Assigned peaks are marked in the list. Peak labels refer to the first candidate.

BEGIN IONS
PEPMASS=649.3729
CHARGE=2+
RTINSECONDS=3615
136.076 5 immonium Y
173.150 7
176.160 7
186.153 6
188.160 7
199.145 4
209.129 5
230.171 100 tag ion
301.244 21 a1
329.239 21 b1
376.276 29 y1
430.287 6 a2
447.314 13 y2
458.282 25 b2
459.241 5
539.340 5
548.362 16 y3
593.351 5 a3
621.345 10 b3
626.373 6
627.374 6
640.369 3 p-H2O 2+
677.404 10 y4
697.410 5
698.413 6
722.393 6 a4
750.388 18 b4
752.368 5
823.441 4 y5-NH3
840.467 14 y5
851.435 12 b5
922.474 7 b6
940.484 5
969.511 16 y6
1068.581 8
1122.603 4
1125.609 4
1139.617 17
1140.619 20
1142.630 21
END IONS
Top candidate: [TMT6plex]-VEYETAK[TMT6plex]
P(correct): 0.99
PTMs: a TMT 6/10/11-plex tag on the N-terminus and a TMT 6/10/11-plex tag on K7 | Formula: C53[13C]8H98N10[15N]2O18 | Matched intensity: 69% | Backbone bonds with an ion: 6 of 6 | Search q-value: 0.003 | Protein: Elongation factor Tu, mitochondrial (TUF1, P02992) | Protein's organism: Saccharomyces cerevisiae | Precursor neutral mass: 1296.731 Da | Residues whose order the peaks leave open: none

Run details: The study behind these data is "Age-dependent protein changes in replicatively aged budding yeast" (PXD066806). Derived from Saccharomyces cerevisiae. Nuclei isolated with a kit, bead-beaten in urea buffer, reduced, alkylated, methanol/chloroform precipitated, trypsin digested, C18 desalted, TMT labelled and pooled; nano C18 LC, 2 h gradient, Q Exactive HF-X, HCD MS2. Recorded for this sample: strain: BY4743 (diploid); material: isolated nuclei. Proteins were proteolysed with trypsin.